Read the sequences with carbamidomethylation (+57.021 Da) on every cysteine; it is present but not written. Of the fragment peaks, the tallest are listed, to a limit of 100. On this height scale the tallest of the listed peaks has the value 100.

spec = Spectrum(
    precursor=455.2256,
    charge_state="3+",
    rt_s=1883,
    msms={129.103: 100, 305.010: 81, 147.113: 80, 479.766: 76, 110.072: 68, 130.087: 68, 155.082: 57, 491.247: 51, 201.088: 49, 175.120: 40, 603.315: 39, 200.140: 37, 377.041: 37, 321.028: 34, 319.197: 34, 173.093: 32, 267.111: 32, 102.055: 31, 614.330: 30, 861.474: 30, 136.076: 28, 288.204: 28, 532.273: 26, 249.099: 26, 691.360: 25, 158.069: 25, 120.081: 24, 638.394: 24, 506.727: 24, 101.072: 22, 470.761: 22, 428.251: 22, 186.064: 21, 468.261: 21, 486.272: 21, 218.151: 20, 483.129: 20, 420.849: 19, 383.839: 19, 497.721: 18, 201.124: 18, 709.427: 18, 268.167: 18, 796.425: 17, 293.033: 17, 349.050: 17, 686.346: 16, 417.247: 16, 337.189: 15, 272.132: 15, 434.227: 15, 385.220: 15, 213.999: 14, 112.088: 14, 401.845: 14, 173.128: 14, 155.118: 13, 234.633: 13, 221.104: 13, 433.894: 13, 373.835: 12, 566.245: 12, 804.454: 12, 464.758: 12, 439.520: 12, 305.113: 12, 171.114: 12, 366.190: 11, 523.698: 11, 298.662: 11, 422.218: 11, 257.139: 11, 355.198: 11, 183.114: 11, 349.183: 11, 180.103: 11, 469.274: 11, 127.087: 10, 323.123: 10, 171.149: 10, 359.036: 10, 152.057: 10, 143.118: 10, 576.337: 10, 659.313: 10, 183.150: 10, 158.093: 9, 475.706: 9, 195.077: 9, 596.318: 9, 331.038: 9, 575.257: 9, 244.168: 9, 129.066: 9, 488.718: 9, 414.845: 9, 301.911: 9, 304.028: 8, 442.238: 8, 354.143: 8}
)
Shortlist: {"RDLTQM(+15.99)ADELR": "probable"}
Modified residues: oxidation on M6
Formula: C54H94N18O21S
Error: -0.9 ppm
Matched intensity: 19%
Precursor neutral mass: 1362.655 Da
Order not shown by the fragments: R1-D2
Explained peaks:
imm Q: 101.07
imm E: 102.06
imm R-NH3: 112.09
y1-NH3: 158.09
y1: 175.12
b4-H2O++: 234.63
b2: 272.13
y2: 288.20
b5-H2O++: 298.66
b3: 385.22
y3: 417.25
prec-CH4SO+++: 433.89
prec-CH4SO+++ iso1: 434.23
b4-H2O: 468.26
b4: 486.27
y4: 532.27
b5-H2O: 596.32
y5: 603.32
b5: 614.33
y6-CH4SO: 686.35

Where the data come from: Sample: Homo sapiens. Sample conditions: time: 1 h; method: label-free. Digestion: trypsin. Fragmented using HCD.